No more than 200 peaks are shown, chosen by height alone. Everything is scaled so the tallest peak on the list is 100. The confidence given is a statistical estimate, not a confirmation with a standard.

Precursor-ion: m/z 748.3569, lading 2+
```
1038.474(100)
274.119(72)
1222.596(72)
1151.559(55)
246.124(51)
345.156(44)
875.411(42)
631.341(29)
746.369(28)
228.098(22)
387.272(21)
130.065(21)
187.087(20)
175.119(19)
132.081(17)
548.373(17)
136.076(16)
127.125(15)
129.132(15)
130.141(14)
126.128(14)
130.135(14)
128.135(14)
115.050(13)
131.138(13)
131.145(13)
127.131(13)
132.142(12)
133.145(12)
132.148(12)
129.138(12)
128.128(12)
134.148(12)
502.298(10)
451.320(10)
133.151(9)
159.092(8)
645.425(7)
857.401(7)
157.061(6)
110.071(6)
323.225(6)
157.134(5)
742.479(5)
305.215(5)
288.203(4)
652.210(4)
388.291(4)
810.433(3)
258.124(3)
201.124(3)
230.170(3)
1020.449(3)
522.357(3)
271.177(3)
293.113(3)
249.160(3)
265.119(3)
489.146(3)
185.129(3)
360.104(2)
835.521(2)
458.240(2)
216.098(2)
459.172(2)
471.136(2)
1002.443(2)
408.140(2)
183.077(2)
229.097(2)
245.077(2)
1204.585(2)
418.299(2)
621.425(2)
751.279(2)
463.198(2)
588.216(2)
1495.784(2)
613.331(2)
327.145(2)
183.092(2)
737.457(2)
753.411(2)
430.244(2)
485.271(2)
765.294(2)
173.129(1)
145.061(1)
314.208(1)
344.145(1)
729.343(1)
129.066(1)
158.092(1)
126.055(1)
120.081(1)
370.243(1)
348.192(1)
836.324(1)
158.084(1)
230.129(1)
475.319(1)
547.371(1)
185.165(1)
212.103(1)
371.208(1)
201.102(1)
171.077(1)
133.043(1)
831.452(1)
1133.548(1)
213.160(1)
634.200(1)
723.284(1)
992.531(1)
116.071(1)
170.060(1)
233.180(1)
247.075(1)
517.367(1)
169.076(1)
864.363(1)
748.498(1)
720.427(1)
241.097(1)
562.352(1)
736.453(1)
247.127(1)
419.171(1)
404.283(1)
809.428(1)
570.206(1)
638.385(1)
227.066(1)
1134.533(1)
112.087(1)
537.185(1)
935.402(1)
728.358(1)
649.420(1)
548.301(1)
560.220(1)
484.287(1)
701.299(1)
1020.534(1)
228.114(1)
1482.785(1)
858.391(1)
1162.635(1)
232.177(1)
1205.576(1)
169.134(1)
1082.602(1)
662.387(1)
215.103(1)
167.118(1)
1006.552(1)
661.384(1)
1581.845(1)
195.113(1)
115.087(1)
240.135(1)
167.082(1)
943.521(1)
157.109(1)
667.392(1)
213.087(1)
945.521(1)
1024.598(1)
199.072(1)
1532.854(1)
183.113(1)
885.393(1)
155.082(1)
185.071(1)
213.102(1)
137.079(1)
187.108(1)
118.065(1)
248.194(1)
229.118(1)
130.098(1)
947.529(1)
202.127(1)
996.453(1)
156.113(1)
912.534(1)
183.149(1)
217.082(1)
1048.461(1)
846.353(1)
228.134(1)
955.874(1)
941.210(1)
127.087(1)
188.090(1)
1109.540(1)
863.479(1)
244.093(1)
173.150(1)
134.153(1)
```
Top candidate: SWALYEDEDVIR
Confidence in the match: 99%
Monoisotopic mass: 1494.6991 Da
Explained intensity: 75%
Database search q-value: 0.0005
Precursor neutral mass: 1494.699 Da
Marked peaks:
ion	m/z
Imm-R-NH3	112.087
reporter ion	126.128
reporter ion	127.125
reporter ion	127.131
reporter ion	128.128
reporter ion	128.135
reporter ion	129.132
reporter ion	129.138
reporter ion	130.135
reporter ion	130.141
reporter ion	131.138
reporter ion	131.145
reporter ion	132.142
reporter ion	132.148
reporter ion	133.145
reporter ion	133.151
reporter ion	134.148
reporter ion	134.153
Imm-Y	136.076
Imm-Y iso1	137.079
y_1-H2O	157.109
internal-AL-CO	157.134
y_1-NH3	158.092
Imm-W	159.092
y_1	175.119
internal-AL	185.129
internal-VI-CO	185.165
internal-DV-CO	187.108
internal-VI	213.160
internal-DV	215.103
internal-ED-CO	217.082
internal-ED-H2O	227.066
internal-WA-CO	230.129
internal-ED	245.077
a_2	246.124
a_2 iso1	247.127
internal-WA	258.124
internal-YE-CO	265.119
y_2-NH3	271.177
b_2	274.119
y_2	288.203
internal-YE	293.113
b_3-H2O	327.145
internal-EDV	344.145
b_3	345.156
internal-ALY	348.192
internal-DED	360.104
y_3-NH3	370.243
internal-WAL	371.208
y_3	387.272
internal-YED	408.140
a_4	430.244
b_4	458.240
internal-DEDV	459.172
y_4-H2O	484.287
y_4-NH3	485.271
internal-EDED	489.146
y_4	502.298
internal-YEDE	537.185
y_5-H2O	613.331
y_5	631.341
y_6-H2O	728.358
y_6-NH3	729.343
y_6	746.369
y_7-H2O	857.401
y_7-NH3	858.391
y_7	875.411
y_8	1038.474
y_9-H2O	1133.548
y_9-NH3	1134.533
y_9	1151.559
y_10-H2O	1204.585
y_10	1222.596

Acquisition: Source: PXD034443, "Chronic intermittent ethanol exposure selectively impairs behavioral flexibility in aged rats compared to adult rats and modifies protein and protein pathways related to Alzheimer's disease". Origin (species): Rattus norvegicus. Sample conditions: material: hippocampus; time: young adult (8 weeks old at start); tmt mix: ethanol gavage and water gavage rats; fraction: 1. Proteins were proteolysed with trypsin. Spectra from Q Exactive HF.